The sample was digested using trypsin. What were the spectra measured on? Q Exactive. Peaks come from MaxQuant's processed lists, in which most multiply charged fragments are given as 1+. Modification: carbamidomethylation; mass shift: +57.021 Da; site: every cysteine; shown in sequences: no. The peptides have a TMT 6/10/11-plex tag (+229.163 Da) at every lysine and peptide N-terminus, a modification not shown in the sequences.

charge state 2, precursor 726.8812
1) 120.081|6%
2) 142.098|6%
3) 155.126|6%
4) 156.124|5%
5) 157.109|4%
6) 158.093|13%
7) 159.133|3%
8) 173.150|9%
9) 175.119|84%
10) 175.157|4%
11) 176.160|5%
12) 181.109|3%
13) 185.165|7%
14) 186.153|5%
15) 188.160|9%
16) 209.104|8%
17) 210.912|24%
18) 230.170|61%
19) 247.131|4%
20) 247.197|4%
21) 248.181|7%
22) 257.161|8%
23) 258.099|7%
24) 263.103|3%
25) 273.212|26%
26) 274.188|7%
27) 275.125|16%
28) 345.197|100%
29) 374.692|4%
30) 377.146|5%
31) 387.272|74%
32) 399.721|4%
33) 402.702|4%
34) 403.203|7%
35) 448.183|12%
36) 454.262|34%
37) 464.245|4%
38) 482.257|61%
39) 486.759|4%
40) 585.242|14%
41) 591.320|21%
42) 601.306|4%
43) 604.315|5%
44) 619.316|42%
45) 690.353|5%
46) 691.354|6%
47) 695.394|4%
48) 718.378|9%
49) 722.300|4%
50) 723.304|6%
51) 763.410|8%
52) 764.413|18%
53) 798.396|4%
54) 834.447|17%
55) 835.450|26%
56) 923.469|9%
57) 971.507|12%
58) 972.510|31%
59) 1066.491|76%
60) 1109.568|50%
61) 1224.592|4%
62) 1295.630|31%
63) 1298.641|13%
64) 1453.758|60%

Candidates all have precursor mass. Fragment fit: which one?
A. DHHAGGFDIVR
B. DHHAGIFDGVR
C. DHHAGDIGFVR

DHHAGGFDIVR, labeled A. How many b and y ions match? 12 for A, 9 for B and 9 for C.

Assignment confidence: almost certain, 99%
Peaks accounted for:
120.081	imm. F
157.109	y1-18
158.093	y1-17
175.119	y1
181.109	internal HA-28
209.104	internal HA
230.170	cleaved tag
247.131	internal HH-28
257.161	y2-17
263.103	internal FD
274.188	y2
275.125	internal HH
345.197	b1
377.146	internal GGFD
387.272	y3
402.702	b6(2+)
454.262	a2
464.245	b2-18
482.257	b2
591.320	a3
601.306	b3-18
619.316	b3
690.353	b4
763.410	y7
834.447	y8
971.507	y9
1066.491	b8